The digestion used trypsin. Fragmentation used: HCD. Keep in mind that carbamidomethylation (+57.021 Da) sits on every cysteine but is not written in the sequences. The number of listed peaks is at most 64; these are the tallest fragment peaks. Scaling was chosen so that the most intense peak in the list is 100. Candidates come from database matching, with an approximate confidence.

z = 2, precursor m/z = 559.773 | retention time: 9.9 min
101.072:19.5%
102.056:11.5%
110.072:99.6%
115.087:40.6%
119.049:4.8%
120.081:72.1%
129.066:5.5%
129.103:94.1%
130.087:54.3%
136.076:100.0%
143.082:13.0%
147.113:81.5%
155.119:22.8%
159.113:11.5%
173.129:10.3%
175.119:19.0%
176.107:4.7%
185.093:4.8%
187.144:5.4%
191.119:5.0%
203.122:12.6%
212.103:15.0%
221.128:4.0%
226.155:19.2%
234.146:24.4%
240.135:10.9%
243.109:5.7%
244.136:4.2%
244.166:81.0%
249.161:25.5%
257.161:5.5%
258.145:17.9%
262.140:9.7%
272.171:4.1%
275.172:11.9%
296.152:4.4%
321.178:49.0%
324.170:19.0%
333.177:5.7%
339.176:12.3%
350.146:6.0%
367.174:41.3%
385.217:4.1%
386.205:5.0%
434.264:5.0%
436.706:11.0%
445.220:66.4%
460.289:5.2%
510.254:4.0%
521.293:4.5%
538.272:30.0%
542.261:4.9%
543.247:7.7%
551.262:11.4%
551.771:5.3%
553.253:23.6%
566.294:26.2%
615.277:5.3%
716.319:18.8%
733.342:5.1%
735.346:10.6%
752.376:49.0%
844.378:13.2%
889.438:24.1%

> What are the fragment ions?
147.113 -> y1 +K, 275.172 -> y2 +Q, 566.294 -> y4 +YQ, 752.376 -> y5 +W, 889.438 -> y6 +H, 445.220 -> y6^2+, 367.174 -> b3 +[+43.0058]-SVH, 553.253 -> b4 +W, 716.319 -> b5 +Y, 844.378 -> b6 +Q, 129.103 -> y1-H2O, 130.087 -> y1-NH3, 257.161 -> y2-H2O, 258.145 -> y2-NH3, 386.205 -> y3-NH3, 735.346 -> y5-NH3, 436.706 -> y6-NH3^2+, 212.103 -> b2-H2O, 339.176 -> a3, 551.262 -> prec-NH3^2+, 101.072 -> Imm-Q, 110.072 -> Imm-H, 136.076 -> Imm-Y

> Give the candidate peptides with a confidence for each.
[+43.0058]-SVHWYQQK - confident